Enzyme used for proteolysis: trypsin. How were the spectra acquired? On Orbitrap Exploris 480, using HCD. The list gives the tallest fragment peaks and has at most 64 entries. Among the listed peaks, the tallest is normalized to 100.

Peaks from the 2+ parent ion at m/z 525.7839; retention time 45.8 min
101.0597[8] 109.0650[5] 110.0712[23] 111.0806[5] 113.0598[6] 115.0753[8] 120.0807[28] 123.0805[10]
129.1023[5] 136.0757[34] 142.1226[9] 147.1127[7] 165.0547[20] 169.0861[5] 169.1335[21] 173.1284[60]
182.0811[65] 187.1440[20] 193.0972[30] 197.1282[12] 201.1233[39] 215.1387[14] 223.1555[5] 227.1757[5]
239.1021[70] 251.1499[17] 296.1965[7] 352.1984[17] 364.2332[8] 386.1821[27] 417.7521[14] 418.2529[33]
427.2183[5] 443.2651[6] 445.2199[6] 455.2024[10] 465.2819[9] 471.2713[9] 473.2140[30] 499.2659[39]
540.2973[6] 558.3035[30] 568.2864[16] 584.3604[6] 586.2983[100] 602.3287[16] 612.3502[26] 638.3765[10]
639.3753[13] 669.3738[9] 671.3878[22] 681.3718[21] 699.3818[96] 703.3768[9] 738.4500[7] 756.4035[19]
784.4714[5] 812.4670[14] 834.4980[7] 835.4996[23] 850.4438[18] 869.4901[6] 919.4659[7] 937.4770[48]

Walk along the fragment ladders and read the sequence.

The precursor has m/z 525.7839 and charge 2+, which gives a neutral mass of 1049.553 Da.

y series, C-terminal residue first, counted from water plus a proton (19.018):
y1 182.0811: +163.0633 = Y
y2 239.1021: +57.0210 = G
y 602.3287: +363.2266 = a gap of unknown composition
y 703.3768: +101.0481 = T
y 850.4438: +147.0670 = F
y 937.4770: +87.0332 = S
Spacing between the final y ion and MH+: 113.08 = L/I

b ladder, starting at 1.007 for a proton, read from the N-terminus:
b2 201.1233: +200.1160 = a gap, perhaps L/I + S, or T + V
b 586.2983: +385.1750 = a gap of unknown composition
b 699.3818: +113.0835 = L/I
b 812.4670: +113.0852 = L/I
b 869.4901: +57.0231 = G
The gap from the last b ion to the whole peptide (MH+, less water) is 163.06, which corresponds to Y

From b 586.2983, y 602.3287 and the neutral mass: 137.06 = H

The match is the peptide ISFTHLIGY. Its calculated mass is 1049.555 Da. The ladders do not distinguish L from I.

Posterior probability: 99%
Peak assignments:
  182.08 y1
  239.10 y2
  602.33 y5
  703.38 y6
  850.44 y7
  937.48 y8
  201.12 b2
  586.30 b5
  699.38 b6
  812.47 b7
  869.49 b8
  919.47 y8-H2O
  568.29 b5-H2O
  681.37 b6-H2O
  173.13 a2
  558.30 a5
  671.39 a6
  784.47 a7
  223.16 internal HL-CO
  227.18 internal LI
  251.15 internal HL
  352.20 internal THL
  364.23 internal HLI
  386.18 internal FTH
  465.28 internal THLI
  473.21 internal SFTH
  499.27 internal FTHL
  110.07 imm(H)
  120.08 imm(F)
  136.08 imm(Y)